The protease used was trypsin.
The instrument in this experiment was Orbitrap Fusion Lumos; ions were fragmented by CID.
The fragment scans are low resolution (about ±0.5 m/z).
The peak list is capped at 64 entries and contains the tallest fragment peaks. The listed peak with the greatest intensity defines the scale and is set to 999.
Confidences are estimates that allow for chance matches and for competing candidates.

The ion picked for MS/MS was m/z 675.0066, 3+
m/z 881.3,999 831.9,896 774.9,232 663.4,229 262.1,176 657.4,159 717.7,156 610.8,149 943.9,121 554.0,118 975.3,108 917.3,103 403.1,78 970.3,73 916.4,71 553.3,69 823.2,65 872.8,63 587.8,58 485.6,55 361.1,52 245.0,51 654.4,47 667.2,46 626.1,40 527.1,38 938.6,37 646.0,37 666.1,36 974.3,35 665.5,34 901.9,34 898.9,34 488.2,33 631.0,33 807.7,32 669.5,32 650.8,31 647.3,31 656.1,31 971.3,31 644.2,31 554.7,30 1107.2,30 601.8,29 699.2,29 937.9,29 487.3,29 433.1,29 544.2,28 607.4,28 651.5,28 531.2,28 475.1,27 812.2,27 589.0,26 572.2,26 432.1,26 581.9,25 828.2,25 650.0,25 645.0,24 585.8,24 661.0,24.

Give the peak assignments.
881.3 (y14^2+); 831.9 (y13^2+); 774.9 (y12^2+); 262.1 (b2); 717.7 (y11^2+); 610.8 (y9^2+); 554.0 (y8^2+); 403.1 (y2); 361.1 (b3); 245.0 (b2-17); 938.6 (y15^2+); 475.1 (b4); 572.2 (b5-17)

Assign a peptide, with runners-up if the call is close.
{"FNVNNTILHPEIVEC[+125.0477]R": 0.99}

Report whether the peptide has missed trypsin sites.
None.

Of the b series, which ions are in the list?
b2, b3 and b4.

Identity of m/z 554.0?
m/z 554.0 corresponds to y8^2+, i.e. the last 8 residues (HPEIVECR), charge 2+.